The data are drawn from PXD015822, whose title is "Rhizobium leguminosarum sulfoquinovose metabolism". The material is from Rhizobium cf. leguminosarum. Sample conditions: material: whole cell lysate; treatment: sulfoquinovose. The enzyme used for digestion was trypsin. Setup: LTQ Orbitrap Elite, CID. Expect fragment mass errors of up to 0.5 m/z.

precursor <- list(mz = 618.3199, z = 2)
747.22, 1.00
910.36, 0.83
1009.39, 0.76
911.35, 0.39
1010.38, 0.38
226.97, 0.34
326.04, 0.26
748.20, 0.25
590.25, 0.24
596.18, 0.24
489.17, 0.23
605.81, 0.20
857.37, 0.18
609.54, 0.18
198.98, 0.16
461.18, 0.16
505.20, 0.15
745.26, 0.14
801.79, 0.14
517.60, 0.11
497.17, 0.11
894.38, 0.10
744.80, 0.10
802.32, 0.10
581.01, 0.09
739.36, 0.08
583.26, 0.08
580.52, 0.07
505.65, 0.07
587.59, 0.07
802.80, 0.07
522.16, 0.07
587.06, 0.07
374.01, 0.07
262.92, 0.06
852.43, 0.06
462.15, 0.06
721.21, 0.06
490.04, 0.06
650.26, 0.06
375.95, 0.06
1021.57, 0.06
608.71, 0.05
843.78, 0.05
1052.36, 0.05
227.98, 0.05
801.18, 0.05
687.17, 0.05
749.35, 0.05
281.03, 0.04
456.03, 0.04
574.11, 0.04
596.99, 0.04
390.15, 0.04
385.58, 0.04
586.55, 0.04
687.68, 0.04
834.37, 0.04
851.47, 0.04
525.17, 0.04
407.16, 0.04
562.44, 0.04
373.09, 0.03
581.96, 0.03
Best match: LLVYPENMEK, confident, 99%
Calculated mass: 1234.6268 Da | Precursor error: -1.2 ppm | Share of listed intensity explained: 59% | Neutral mass: 1234.625 Da | Order not shown by the fragments: E6-N7, M8-K10
Peak assignments:
747.22, 1.00 [y6]
910.36, 0.83 [y7]
1009.39, 0.76 [y8]
911.35, 0.39 [y7 isotope]
1010.38, 0.38 [y8 isotope]
226.97, 0.34 [b2]
326.04, 0.26 [b3]
748.20, 0.25 [y6 isotope]
590.25, 0.24 [?]
596.18, 0.24 [?]
489.17, 0.23 [b4]
605.81, 0.20 [?]
857.37, 0.18 [?]
609.54, 0.18 [p-H2O^2]
198.98, 0.16 [a2]
461.18, 0.16 [a4]
505.20, 0.15 [y8^2]
745.26, 0.14 [?]
801.79, 0.14 [?]
517.60, 0.11 [?]
497.17, 0.11 [?]
894.38, 0.10 [?]
744.80, 0.10 [?]
802.32, 0.10 [?]
581.01, 0.09 [?]
739.36, 0.08 [?]
583.26, 0.08 [?]
580.52, 0.07 [?]
505.65, 0.07 [?]
587.59, 0.07 [?]
802.80, 0.07 [?]
522.16, 0.07 [?]
587.06, 0.07 [?]
374.01, 0.07 [?]
262.92, 0.06 [?]
852.43, 0.06 [?]
462.15, 0.06 [?]
721.21, 0.06 [?]
490.04, 0.06 [b4 isotope]
650.26, 0.06 [y5]
375.95, 0.06 [?]
1021.57, 0.06 [?]
608.71, 0.05 [?]
843.78, 0.05 [?]
1052.36, 0.05 [?]
227.98, 0.05 [?]
801.18, 0.05 [?]
687.17, 0.05 [?]
749.35, 0.05 [?]
281.03, 0.04 [?]
456.03, 0.04 [?]
574.11, 0.04 [?]
596.99, 0.04 [?]
390.15, 0.04 [y3-NH3]
385.58, 0.04 [?]
586.55, 0.04 [?]
687.68, 0.04 [?]
834.37, 0.04 [?]
851.47, 0.04 [?]
525.17, 0.04 [?]
407.16, 0.04 [y3]
562.44, 0.04 [?]
373.09, 0.03 [?]
581.96, 0.03 [?]